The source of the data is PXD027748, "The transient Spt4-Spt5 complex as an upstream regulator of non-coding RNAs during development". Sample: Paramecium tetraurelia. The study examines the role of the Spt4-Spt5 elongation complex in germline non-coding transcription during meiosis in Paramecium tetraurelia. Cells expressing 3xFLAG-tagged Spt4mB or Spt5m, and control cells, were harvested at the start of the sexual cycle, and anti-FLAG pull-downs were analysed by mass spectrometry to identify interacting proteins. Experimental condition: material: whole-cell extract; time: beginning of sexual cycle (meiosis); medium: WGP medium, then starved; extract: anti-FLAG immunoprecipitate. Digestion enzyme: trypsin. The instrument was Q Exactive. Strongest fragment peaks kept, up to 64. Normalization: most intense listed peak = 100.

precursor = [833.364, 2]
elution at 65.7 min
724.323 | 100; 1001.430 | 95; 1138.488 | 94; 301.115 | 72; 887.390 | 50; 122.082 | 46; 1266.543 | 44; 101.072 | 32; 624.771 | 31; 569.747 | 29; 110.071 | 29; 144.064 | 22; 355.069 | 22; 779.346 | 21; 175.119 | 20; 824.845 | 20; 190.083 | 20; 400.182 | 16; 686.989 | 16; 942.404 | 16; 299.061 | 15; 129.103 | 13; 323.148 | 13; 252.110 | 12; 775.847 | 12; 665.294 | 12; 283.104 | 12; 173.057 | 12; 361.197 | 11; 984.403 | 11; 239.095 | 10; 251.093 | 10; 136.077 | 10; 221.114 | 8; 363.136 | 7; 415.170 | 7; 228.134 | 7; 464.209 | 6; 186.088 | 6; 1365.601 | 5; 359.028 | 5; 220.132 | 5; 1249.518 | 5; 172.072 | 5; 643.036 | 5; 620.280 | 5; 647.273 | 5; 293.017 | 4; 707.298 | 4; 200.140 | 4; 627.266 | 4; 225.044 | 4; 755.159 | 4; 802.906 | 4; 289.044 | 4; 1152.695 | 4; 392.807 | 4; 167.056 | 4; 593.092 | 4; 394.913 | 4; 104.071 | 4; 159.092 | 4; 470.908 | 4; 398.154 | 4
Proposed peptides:
* DGQVQHNYPYCWR [confident, 99%]
Mods: none; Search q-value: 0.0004; Neutral mass: 1664.713 Da; Order taken from the database: none
Marked peaks: 101.072 = imm. Q, 110.071 = imm. H, 136.077 = imm. Y, 159.092 = imm. W, 173.057 = b2, 175.119 = y1, 186.088 = int. GQ, 200.140 = int. QV-CO, 228.134 = int. QV, 252.110 = int. HN, 283.104 = b3-H2O, 301.115 = b3, 361.197 = y2, 400.182 = b4, 415.170 = int. HNY, 464.209 = y3, 569.747 = y8++, 627.266 = y4, 665.294 = b6, 707.298 = y5-NH3, 724.323 = y5, 775.847 = y12++, 779.346 = b7, 824.845 = precursor-NH3++, 887.390 = y6, 942.404 = b8, 984.403 = y7-NH3, 1001.430 = y7, 1138.488 = y8, 1249.518 = y9-NH3, 1266.543 = y9, 1365.601 = y10